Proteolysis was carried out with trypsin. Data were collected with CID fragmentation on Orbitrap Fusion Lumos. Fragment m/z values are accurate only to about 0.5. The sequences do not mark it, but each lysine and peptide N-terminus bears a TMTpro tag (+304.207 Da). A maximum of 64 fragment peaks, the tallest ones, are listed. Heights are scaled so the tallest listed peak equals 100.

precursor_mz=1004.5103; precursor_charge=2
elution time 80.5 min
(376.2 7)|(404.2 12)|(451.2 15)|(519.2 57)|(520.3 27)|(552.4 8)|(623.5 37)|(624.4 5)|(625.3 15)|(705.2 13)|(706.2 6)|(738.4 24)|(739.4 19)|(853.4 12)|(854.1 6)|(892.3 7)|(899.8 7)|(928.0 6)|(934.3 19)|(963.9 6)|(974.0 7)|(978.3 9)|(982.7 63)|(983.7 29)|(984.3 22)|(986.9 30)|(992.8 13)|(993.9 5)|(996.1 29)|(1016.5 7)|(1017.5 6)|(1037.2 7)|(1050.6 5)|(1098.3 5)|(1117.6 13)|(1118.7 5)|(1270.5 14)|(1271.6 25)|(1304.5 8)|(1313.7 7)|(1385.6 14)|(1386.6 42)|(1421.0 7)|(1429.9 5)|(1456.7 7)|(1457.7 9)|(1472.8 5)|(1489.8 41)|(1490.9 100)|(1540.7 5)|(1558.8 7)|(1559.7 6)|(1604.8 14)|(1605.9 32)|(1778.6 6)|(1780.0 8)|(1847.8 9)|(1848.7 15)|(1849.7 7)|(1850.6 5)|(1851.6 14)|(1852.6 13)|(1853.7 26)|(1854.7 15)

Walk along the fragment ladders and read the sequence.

The neutral mass of the precursor (m/z 1004.5103, 2+) is 2007.006 Da.

y ladder as read from the C-terminus, with water plus a proton (19.018) as the base:
y1 451.2: +432.2 = K(+304.21)
y2 552.4: +101.2 = T
y3 623.5: +71.1 = A
y4 738.4: +114.9 = D
y5 853.4: +115.0 = D
y6 1016.5: +163.1 = Y
y7 1117.6: +101.1 = T
y(n) 1489.8: +372.2 = a gap consistent with W + W
y(n) 1604.8: +115.0 = D
Gap between the last y ion and the whole peptide (MH+): 403.2 = V with the terminal +304.21

b series, N-terminal end first, starting from the mass of a proton (1.007):
b1 404.2: +403.2 = V with the terminal +304.21
b2 519.2: +115.0 = D
b(n) 705.2: +186.0 = possibly W, or A + D, or E + G, or S + V
b(n) 1270.5: +565.3 = unidentified residues
b(n) 1385.6: +115.1 = D
b(n) 1456.7: +71.1 = A
Gap between the last b ion and the whole peptide (MH+, less water): 533.3 = possibly K(+304.21) + T

Between the cleavages of b 705.2 and y 1117.6, by the precursor mass: 186.2 = W

That gives VD(186.0 Da)WTYDDATK; these steps do not settle the rest.

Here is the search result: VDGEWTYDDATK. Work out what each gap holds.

Gap 186.0 -> GE (186.064)
Calculated mass 2007.008 Da; observed 2007.006 Da.

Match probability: 99%
Annotated peaks: 451.2 [y1 +K] | 552.4 [y2 +T] | 623.5 [y3 +A] | 738.4 [y4 +D] | 853.4 [y5 +D] | 1016.5 [y6 +Y] | 1117.6 [y7 +T] | 1489.8 [y10 +GEW] | 1604.8 [y11 +D] | 404.2 [b1 +V] | 519.2 [b2 +D] | 705.2 [b4 +GE] | 1270.5 [b8] | 1385.6 [b9 +D] | 1456.7 [b10 +A] | 1472.8 [y10-NH3] | 1540.7 [b11-NH3] | 376.2 [a1] | 520.3 [b2 13C] | 624.4 [y3 13C] | 706.2 [b4 13C] | 1118.7 [y7 13C]